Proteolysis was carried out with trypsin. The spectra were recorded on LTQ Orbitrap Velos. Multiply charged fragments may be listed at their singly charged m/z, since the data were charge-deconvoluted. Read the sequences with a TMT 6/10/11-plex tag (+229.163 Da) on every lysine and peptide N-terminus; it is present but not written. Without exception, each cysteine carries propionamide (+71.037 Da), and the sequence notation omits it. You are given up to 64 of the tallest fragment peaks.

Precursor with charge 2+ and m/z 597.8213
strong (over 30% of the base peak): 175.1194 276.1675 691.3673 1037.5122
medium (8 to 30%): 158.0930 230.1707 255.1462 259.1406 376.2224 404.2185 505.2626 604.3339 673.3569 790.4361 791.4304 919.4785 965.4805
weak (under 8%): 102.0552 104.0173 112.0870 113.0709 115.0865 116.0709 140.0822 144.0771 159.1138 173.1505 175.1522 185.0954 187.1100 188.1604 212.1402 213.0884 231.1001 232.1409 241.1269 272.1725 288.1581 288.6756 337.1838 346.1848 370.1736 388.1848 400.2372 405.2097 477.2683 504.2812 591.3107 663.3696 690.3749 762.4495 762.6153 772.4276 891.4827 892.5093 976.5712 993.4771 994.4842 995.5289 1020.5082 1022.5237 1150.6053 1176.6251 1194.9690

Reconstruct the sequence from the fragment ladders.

The precursor appears at m/z 597.8213 with charge 2+; its neutral mass is 1193.628 Da.

y series (read from the C-terminus; start 19.018, water plus a proton):
y1 175.1194: +156.1016 = R
y2 276.1675: +101.0481 = T
y3 405.2097: +129.0422 = E
y4 504.2812: +99.0715 = V
y5 591.3107: +87.0295 = S
y6 690.3749: +99.0642 = V
y7 791.4304: +101.0555 = T
What remains between the final y ion and the whole peptide (MH+)? 403.20 = C(+71.04) with the terminal +229.16

b ions in order from the N-terminus, measured from a proton (1.007):
b1 404.2185: +403.2112 = C(+71.04) with the terminal +229.16
b2 505.2626: +101.0441 = T
b3 604.3339: +99.0713 = V
b4 691.3673: +87.0334 = S
b5 790.4361: +99.0688 = V
b6 919.4785: +129.0424 = E
Mass difference, last b ion to MH+ minus H2O: 257.15 = tentatively R + T, order unknown

For the matched peptide, CTVSVETR, the calculated mass is 1193.628 Da.

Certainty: near certain
Annotation: 102.0552: E immonium, 112.0870: R-17 immonium, 158.0930: y1-17, 159.1138: internal-VS-28, 175.1194: y1, 187.1100: internal-VS, 213.0884: internal-ET-18, 230.1707: tag ion, 231.1001: internal-ET, 259.1406: y2-17, 276.1675: y2, 288.1581: internal-TVS, 337.1838: y6-17(2+), 376.2224: a1, 388.1848: y3-17, 404.2185: b1, 405.2097: y3, 477.2683: a2, 504.2812: y4, 505.2626: b2, 591.3107: y5, 604.3339: b3, 663.3696: a4, 673.3569: b4-18, 690.3749: y6, 691.3673: b4, 772.4276: b5-18, 790.4361: b5, 791.4304: y7, 891.4827: a6, 919.4785: b6